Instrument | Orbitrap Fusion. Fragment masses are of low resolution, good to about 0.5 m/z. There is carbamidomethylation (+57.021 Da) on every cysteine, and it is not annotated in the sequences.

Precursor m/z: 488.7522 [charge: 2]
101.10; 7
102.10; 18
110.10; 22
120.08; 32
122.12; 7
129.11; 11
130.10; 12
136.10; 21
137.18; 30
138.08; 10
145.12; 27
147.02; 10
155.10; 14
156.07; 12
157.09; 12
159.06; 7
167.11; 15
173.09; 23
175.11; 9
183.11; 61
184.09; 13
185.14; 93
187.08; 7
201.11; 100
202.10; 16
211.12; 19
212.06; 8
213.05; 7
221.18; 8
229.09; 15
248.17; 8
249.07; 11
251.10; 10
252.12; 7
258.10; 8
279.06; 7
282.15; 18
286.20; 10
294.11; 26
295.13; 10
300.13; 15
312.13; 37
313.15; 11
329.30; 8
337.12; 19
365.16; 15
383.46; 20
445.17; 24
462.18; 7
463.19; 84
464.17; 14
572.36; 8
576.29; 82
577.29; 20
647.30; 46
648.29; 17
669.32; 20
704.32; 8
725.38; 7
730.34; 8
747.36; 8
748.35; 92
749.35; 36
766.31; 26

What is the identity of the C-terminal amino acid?
R = arginine.

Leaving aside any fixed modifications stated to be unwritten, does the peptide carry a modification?
Yes. Modification list: a heavy SILAC label on R8.

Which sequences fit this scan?
EVTAIYDR[+10.0083]
Match probability: 99%

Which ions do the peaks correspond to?
y1 = 185.14, y2 = 300.13, y3 = 463.19, y4 = 576.29, y5 = 647.30, y6 = 748.35, b2 = 229.09, y1-H2O = 167.11, y2-H2O = 282.15, y3-H2O = 445.17, y6-H2O = 730.34, b2-H2O = 211.12, b3-H2O = 312.13, a1 = 102.10, a2 = 201.11, Imm-Y = 136.10, y3 isotope = 464.17, y4 isotope = 577.29, y5 isotope = 648.29, y6 isotope = 749.35

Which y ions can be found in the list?
y1, y2, y3, y4, y5 and y6.

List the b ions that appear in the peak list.
b2.

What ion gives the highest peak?
The peak at m/z 201.11 is a2: the first 2 residues (EV), charge 1+, minus CO.